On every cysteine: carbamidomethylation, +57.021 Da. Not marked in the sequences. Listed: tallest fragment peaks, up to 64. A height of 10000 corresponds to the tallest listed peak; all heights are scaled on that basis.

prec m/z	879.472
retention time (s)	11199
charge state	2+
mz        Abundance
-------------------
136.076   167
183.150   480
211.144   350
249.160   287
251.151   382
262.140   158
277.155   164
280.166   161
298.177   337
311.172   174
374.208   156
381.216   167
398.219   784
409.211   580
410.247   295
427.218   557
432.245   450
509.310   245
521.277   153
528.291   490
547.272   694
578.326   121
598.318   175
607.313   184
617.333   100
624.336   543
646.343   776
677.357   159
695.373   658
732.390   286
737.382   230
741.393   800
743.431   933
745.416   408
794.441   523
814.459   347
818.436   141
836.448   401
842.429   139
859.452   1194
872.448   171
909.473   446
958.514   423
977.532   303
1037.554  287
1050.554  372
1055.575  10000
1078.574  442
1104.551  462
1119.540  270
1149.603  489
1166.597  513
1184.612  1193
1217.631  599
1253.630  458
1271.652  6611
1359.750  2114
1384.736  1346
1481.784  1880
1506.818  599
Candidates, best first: {"YLPLSEPVNVVDAVDK": "very strong, 99%"}
PTMs: none
Calculated mass: 1756.9247 Da
Share of listed intensity explained: 72%
Cleavages seen: 12 of 15
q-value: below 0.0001
Protein: Rhoptry neck protein RON3 (BN1205_064400, V4YW47)
Protein positions: 1414-1429
Stretches of unproven order: Y1-L2, A13-V14, D15-K16
Explained peaks: 136.08 = immonium Y; 183.15 = internal-LP-CO; 211.14 = internal-LP; 249.16 = a2; 262.14 = y2; 277.16 = b2; 280.17 = internal-PLS-H2O; 298.18 = internal-PLS; 311.17 = internal-PVN; 374.21 = b3; 427.22 = internal-PLSE; 432.25 = y4; 509.31 = internal-PVNVV; 528.29 = y10++; 547.27 = y5; 624.34 = internal-PVNVVD; 646.34 = y6; 732.39 = y14-H2O++; 741.39 = y14++; 745.42 = y7; 842.43 = y8-NH3; 859.45 = y8; 958.51 = y9; 1037.55 = y10-H2O; 1055.58 = y10; 1166.60 = y11-H2O; 1184.61 = y11; 1253.63 = y12-H2O; 1271.65 = y12; 1384.74 = y13; 1481.78 = y14
Likely co-fragmented peptide: IHFPLATYAPVISAEK, 2+, precursor 878.99. Ions: 251.15 = b2; 398.22 = b3; 743.43 = y7; 977.53 = y9; 1078.57 = y10; 1359.75 = y13; 1506.82 = y14

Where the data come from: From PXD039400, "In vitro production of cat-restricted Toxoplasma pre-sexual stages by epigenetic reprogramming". The study's record names Homo sapiens and Toxoplasma gondii RH. The sample: strain: RH AP2XII-1 mAID / AP2XI-2 mAID; material: infected human foreskin fibroblast cells; genotype: AP2XII-1 and AP2XI-2 conditional double knockdown (auxin-inducible degron); treatment: indole-3-acetic acid (AP2 depletion); time: 48 h; medium: DMEM with 10% fetal bovine serum. Proteins were proteolysed with trypsin. The peptides were measured on Q Exactive HF.